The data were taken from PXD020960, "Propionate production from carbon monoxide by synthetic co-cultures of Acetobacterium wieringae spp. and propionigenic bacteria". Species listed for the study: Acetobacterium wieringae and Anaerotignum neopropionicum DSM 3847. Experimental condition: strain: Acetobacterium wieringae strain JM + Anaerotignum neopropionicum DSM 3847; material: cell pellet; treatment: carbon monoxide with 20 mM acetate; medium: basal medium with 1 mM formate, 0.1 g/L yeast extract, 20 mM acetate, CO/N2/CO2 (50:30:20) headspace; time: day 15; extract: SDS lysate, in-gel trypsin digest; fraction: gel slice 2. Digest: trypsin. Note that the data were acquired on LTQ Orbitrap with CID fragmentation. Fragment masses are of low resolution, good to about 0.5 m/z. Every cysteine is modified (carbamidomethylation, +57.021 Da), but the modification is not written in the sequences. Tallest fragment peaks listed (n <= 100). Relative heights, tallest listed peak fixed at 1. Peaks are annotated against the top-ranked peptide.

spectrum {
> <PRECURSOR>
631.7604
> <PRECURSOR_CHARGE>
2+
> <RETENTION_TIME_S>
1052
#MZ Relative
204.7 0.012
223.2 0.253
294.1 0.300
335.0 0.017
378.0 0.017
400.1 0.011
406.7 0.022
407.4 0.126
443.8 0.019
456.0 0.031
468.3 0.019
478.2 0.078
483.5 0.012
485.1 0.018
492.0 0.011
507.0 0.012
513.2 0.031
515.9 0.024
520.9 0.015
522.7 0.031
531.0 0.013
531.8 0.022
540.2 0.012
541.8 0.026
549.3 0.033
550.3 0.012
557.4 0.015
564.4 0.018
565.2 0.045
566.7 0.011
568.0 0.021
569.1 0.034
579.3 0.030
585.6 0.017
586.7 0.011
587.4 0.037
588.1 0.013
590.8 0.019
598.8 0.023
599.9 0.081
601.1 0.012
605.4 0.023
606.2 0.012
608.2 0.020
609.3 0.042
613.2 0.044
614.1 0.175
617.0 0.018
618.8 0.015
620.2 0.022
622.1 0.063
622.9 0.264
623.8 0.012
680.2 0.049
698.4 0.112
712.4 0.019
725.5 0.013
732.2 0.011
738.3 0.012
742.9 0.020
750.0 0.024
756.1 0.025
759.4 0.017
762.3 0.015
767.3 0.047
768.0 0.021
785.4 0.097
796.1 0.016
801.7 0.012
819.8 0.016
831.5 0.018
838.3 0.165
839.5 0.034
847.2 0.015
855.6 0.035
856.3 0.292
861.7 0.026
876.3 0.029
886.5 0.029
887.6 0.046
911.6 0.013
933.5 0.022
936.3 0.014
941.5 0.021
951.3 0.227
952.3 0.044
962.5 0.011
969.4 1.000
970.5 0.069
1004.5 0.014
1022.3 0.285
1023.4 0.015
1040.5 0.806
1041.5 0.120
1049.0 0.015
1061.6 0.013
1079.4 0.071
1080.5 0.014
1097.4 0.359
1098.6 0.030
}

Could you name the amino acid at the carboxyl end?
Methionine (M)

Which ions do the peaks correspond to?
y2 223.2; y3 294.1; y4 407.4; y5 478.2; y6 565.2; y9 887.6; b4 513.2; b6 698.4; b7 785.4; b8 856.3; b9 969.4; b10 1040.5; b11 1097.4; b5-H2O 609.3; b6-H2O 680.2; b7-H2O 767.3; b8-H2O 838.3; b9-H2O 951.3; b11-H2O 1079.4; a9 941.5; p-H2O 2+ 622.9; b9 M+1 970.5; b10 M+1 1041.5; b11 M+1 1098.6

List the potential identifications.
- EDMHNASALAGM[+15.9949] - confident

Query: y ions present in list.
y2, y3, y4, y5, y6 and y9.